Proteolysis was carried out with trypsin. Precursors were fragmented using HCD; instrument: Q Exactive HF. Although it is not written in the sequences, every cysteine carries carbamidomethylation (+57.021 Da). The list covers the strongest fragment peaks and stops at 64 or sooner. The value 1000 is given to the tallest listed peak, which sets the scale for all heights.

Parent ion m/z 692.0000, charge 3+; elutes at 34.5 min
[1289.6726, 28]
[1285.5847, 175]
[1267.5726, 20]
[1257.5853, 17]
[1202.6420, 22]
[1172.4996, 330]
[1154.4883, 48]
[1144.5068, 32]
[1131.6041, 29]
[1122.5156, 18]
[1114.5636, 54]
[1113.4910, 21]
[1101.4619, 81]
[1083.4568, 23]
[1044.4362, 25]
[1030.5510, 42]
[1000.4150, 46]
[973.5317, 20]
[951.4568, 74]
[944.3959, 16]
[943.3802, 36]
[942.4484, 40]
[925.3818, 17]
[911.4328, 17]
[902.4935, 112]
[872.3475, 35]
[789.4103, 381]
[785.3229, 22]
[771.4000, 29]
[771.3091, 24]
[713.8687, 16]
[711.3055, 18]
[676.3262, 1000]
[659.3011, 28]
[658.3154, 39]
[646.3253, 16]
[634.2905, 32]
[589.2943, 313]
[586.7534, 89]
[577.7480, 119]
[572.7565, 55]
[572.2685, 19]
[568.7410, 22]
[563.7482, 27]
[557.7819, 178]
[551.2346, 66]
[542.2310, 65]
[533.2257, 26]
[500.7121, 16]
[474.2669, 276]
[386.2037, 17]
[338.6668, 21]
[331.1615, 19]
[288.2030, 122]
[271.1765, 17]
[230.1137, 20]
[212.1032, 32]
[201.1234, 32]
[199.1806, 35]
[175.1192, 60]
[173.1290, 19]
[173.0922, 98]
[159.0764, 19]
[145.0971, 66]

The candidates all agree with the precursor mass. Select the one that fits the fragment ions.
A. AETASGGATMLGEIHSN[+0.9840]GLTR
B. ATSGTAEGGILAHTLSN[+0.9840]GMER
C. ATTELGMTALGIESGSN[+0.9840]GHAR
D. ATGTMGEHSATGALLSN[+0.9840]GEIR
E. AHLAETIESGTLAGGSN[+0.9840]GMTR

Candidate D.

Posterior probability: 0.99
Ion assignments: a2 (145.10) | int TG (159.08) | b2 (173.09) | int LS-CO (173.13) | y1 (175.12) | int LS (201.12) | b3-H2O (212.10) | b3 (230.11) | y2-NH3 (271.18) | y2 (288.20) | b4 (331.16) | y6²⁺ (338.67) | y7-H2O²⁺ (386.20) | y4 (474.27) | b12-H2O²⁺ (542.23) | b12²⁺ (551.23) | y5-NH3 (572.27) | b13-H2O²⁺ (577.75) | b13²⁺ (586.75) | y5 (589.29) | b14-H2O²⁺ (634.29) | y6-H2O (658.32) | y6-NH3 (659.30) | y6 (676.33) | y14²⁺ (713.87) | y7-H2O (771.40) | b8 (785.32) | y7 (789.41) | y8 (902.49) | b10-H2O (925.38) | y19-H2O²⁺ (942.45) | y19²⁺ (951.46) | y9 (973.53) | y10 (1030.55) | b11 (1044.44) | b12-H2O (1083.46) | b12 (1101.46) | y11 (1131.60) | a13 (1144.51) | b13-H2O (1154.49) | b13 (1172.50) | y12 (1202.64) | a14 (1257.59) | b14-H2O (1267.57) | b14 (1285.58) | y13 (1289.67)